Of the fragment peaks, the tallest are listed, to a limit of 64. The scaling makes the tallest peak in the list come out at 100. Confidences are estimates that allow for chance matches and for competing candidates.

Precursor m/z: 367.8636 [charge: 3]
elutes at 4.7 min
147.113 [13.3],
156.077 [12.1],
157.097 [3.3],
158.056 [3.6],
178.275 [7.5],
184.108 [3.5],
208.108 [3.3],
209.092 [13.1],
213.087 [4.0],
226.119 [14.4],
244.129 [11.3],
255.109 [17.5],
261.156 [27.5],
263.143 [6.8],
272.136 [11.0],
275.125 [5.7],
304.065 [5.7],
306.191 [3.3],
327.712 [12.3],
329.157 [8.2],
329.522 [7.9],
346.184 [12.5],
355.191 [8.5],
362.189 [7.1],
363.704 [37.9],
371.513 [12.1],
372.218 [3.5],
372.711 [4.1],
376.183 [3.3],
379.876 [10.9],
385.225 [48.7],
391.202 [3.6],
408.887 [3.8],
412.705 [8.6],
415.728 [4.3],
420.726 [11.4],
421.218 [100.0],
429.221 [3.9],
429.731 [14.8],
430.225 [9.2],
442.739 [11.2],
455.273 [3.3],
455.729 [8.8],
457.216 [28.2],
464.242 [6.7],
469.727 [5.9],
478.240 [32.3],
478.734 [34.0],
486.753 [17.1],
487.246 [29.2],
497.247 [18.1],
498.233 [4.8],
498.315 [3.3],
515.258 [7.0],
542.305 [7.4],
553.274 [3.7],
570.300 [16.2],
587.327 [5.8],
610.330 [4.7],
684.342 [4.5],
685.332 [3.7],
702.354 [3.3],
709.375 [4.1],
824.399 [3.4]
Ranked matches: {"DRGQIRDNK": "very strong, 99%"}
Mods: none
Molecular formula: C43H76N18O16
Monoisotopic mass: 1100.5687 Da
Precursor error: +0.3 ppm
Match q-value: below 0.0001
From protein: NHL repeat-containing protein 2 (NHLRC2, Q8NBF2)
Protein positions: 200-208
Organism: Homo sapiens
Precursor neutral mass: 1100.569 Da
Order not fixed by the main ion series: none
Explained peaks:
y1+: 147.113
b3-H2O++: 156.077
y2-NH3+: 244.129
b2-NH3+: 255.109
y2+: 261.156
b2+: 272.136
b3+: 329.157
y8+++: 329.522
b6-NH3++: 355.191
prec-NH3+++: 362.189
b6++: 363.704
y3+: 376.183
b7-NH3++: 412.705
y7++: 415.728
b7++: 421.218
a4+: 429.221
internal RGQI: 455.273
b4+: 457.216
b8-NH3++: 469.727
b8++: 478.240
y4-NH3+: 515.258
a5+: 542.305
b5-NH3+: 553.274
b5+: 570.300
b6-NH3+: 709.375
b7-NH3+: 824.399

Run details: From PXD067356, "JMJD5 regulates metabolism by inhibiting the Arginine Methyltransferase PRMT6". The study's record names Homo sapiens and Mus musculus. Conditions of this sample: genotype: JMJD5 catalytically dead mutant. enzyme=trypsin. Peptides were fragmented with HCD and the spectra were recorded on Orbitrap Fusion Lumos.